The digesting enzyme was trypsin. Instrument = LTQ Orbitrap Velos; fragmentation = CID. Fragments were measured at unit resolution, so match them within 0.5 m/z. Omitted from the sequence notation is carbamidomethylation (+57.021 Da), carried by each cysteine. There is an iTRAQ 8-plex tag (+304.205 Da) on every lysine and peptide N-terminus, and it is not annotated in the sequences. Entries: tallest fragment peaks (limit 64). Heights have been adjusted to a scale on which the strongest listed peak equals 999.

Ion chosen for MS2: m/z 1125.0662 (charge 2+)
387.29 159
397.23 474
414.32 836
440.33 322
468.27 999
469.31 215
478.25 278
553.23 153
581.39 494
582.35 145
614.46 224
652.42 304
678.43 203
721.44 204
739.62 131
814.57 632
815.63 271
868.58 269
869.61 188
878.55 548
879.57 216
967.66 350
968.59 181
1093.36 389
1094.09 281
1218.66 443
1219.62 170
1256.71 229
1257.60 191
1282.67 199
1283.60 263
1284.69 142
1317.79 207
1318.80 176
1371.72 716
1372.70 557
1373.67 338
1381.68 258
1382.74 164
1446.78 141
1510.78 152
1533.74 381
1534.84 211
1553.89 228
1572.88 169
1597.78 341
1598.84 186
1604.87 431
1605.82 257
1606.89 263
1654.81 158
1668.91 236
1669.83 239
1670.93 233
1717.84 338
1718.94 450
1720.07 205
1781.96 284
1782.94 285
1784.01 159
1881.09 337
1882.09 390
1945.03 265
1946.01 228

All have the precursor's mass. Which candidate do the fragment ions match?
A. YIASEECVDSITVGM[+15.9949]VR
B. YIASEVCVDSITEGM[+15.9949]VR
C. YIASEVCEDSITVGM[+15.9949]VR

Chosen: C (YIASEVCEDSITVGM[+15.9949]VR). The counts of b and y ions that match are 15 for A, 13 for B and 17 for C.

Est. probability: 0.90
Peak identities: [(468.27, "b1+"), (1371.72, "b9+"), (1372.70, "b9+ isotope"), (878.55, "y8+"), (581.39, "b2+"), (967.66, "b6+"), (1597.78, "y14+"), (440.33, "a1+"), (652.42, "b3+"), (1782.94, "y16+ isotope"), (1781.96, "y16+"), (478.25, "y4+"), (868.58, "b5+"), (1381.68, "y12+"), (1669.83, "y15+ isotope"), (1668.91, "y15+"), (1256.71, "b8+"), (1553.89, "b11-H2O+"), (879.57, "y8+ isotope"), (469.31, "b1+ isotope"), (721.44, "b4-H2O+"), (678.43, "y6+"), (1282.67, "y11+"), (1257.60, "b8+ isotope"), (869.61, "b5+ isotope"), (1598.84, "y14+ isotope"), (968.59, "b6+ isotope"), (1382.74, "y12+ isotope"), (1654.81, "b12-H2O+"), (1510.78, "y13+"), (582.35, "b2+ isotope"), (739.62, "b4+")]